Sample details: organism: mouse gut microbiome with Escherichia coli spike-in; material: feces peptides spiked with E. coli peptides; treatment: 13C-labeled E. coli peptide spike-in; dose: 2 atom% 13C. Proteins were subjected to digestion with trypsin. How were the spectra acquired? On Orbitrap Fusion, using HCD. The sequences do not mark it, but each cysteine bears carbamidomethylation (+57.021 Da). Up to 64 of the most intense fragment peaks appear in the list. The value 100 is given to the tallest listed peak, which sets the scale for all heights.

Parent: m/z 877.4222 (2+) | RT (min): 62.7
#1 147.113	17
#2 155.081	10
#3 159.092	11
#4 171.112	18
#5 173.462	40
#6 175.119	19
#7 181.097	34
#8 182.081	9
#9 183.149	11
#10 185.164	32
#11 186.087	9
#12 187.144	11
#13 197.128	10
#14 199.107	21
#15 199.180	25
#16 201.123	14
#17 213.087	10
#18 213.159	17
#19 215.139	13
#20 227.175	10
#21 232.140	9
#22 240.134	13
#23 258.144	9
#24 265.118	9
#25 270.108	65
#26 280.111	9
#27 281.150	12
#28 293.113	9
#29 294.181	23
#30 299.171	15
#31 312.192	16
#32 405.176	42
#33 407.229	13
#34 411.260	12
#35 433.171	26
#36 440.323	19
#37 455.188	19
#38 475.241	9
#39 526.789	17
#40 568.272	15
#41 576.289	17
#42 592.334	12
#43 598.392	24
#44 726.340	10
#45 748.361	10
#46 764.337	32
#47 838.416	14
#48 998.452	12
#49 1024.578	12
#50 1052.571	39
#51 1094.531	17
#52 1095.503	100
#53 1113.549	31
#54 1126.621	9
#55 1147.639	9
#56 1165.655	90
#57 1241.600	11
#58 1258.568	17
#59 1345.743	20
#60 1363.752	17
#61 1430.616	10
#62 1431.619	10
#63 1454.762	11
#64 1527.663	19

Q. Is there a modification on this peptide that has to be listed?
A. No modifications to list.

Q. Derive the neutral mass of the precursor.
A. 1752.830 Da, found by subtracting 1.00728 from the m/z and multiplying the difference by 2.

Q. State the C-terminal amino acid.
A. R (arginine).

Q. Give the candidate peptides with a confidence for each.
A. LLPGDYPCYVTGWGR
Posterior probability: 0.99

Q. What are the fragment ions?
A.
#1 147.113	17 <none>
#2 155.081	10 <none>
#3 159.092	11 <imm. W>
#4 171.112	18 <none>
#5 173.462	40 <none>
#6 175.119	19 <y1>
#7 181.097	34 <none>
#8 182.081	9 <none>
#9 183.149	11 <none>
#10 185.164	32 <none>
#11 186.087	9 <none>
#12 187.144	11 <none>
#13 197.128	10 <none>
#14 199.107	21 <none>
#15 199.180	25 <a2>
#16 201.123	14 <none>
#17 213.087	10 <none>
#18 213.159	17 <none>
#19 215.139	13 <none>
#20 227.175	10 <b2>
#21 232.140	9 <y2>
#22 240.134	13 <int. VTG-H2O>
#23 258.144	9 <int. VTG>
#24 265.118	9 <none>
#25 270.108	65 <int. PGD>
#26 280.111	9 <none>
#27 281.150	12 <none>
#28 293.113	9 <none>
#29 294.181	23 <none>
#30 299.171	15 <none>
#31 312.192	16 <none>
#32 405.176	42 <none>
#33 407.229	13 <none>
#34 411.260	12 <none>
#35 433.171	26 <int. PGDY>
#36 440.323	19 <none>
#37 455.188	19 <none>
#38 475.241	9 <y4>
#39 526.789	17 <none>
#40 568.272	15 <none>
#41 576.289	17 <y5>
#42 592.334	12 <none>
#43 598.392	24 <none>
#44 726.340	10 <none>
#45 748.361	10 <none>
#46 764.337	32 <y13++>
#47 838.416	14 <y7>
#48 998.452	12 <y8>
#49 1024.578	12 <none>
#50 1052.571	39 <none>
#51 1094.531	17 <none>
#52 1095.503	100 <y9>
#53 1113.549	31 <none>
#54 1126.621	9 <none>
#55 1147.639	9 <none>
#56 1165.655	90 <none>
#57 1241.600	11 <none>
#58 1258.568	17 <y10>
#59 1345.743	20 <none>
#60 1363.752	17 <none>
#61 1430.616	10 <y12>
#62 1431.619	10 <y12 13C>
#63 1454.762	11 <none>
#64 1527.663	19 <y13>

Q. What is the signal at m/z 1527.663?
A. Ion: y13. m/z: 1527.663. Corresponds to the last 13 residues (PGDYPCYVTGWGR), charge 1+.

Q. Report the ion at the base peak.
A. Peak at m/z 1095.503, assigned y9: the last 9 residues (PCYVTGWGR), charge 1+.

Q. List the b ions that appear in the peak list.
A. b2.

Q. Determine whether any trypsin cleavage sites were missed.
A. Missed cleavages: none.